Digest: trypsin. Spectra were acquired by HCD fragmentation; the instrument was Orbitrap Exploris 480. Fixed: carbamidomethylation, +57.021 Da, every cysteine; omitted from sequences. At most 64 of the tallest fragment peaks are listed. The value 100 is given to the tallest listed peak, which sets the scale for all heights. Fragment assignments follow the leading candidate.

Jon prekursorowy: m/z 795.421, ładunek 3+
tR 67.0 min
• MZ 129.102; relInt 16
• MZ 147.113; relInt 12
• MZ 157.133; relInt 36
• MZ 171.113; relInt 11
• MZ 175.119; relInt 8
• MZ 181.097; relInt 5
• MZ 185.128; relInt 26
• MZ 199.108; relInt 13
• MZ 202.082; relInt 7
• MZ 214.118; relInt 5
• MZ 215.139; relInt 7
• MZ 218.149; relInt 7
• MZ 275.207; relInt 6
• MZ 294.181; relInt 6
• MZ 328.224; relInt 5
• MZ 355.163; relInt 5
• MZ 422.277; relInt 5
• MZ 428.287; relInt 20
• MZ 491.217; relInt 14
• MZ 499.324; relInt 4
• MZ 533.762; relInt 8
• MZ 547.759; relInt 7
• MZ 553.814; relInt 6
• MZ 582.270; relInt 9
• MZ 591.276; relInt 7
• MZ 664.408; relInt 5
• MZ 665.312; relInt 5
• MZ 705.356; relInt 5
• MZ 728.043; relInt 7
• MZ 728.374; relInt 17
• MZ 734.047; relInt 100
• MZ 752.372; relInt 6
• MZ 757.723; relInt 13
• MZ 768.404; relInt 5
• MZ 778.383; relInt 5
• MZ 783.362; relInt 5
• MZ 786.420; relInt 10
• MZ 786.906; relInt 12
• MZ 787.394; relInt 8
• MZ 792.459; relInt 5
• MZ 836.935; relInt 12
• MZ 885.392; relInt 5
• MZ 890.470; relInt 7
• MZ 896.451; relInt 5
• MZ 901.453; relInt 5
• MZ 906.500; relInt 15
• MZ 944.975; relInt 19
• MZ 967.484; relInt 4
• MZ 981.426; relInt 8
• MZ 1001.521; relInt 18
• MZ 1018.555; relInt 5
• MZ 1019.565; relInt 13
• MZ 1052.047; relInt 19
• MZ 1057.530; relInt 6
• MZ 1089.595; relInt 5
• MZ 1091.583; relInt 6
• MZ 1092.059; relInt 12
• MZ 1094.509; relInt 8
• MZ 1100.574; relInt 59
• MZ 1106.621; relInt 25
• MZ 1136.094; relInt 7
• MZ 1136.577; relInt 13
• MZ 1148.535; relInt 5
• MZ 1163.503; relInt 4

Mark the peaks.
y_1 +K	147.113
y_2 +K	275.207
y_3 +F	422.277
y_5 +EL	664.408
y_6 +Q	792.459
y_7 +N	906.500
y_9 +SL	1106.621
y_9++	553.814
y_13++	768.404
y_14++ +H	836.935
y_15++ +E	901.453
y_16++ +S	944.975
y_17++ +L	1001.521
y_18++ +T	1052.047
y_19++ +P	1100.574
y_19+++	734.047
y_20++ +A	1136.094
y_20+++	757.723
b_2 +IA	185.128
y_1-H2O	129.102
y_9-NH3	1089.595
y_19-NH3++	1092.059
b_11-NH3	1148.535
a_2	157.133
internal PT-CO	171.113
internal PT-H2O	181.097
internal PT	199.108
internal TL	215.139

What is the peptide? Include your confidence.
IAPTLSEHSDNISLNQELFKK
Conf.: almost certain
Next best: none found